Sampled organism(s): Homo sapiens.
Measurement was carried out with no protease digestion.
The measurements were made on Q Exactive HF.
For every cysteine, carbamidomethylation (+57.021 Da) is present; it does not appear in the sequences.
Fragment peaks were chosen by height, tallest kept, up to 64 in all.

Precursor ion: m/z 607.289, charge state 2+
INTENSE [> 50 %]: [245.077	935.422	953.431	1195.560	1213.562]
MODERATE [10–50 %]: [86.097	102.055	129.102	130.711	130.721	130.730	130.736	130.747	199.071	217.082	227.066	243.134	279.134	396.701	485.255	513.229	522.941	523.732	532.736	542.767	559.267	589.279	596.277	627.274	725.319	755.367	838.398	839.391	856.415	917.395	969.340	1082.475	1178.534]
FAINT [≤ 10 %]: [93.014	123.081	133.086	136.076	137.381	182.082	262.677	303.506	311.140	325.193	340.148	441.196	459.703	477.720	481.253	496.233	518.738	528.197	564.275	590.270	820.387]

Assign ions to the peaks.
y4 = 513.229, y5 +N = 627.274, y6 +K = 755.367, y7 +T = 856.415, y8^2+ +L = 485.255, y9^2+ +D = 542.767, b2 +ED = 245.077, b7 = 838.398, b8 +D = 953.431, b9 +E = 1082.475, y2-H2O = 243.134, y7-NH3 = 839.391, b2-H2O = 227.066, b3-H2O = 340.148, b4-H2O = 441.196, b7-H2O = 820.387, b8-H2O = 935.422, b9-H2O^2+ = 532.736, a1 = 102.055, a2 = 217.082, p = 1213.562, internal TKNH = 481.253, imm. L/I = 86.097

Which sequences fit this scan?
EDLTKNHDEL (confidence 99%)

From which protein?
Reticulocalbin-1 (RCN1, Q15293), residues 322 to 331.

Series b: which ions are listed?
b2, b7, b8 and b9.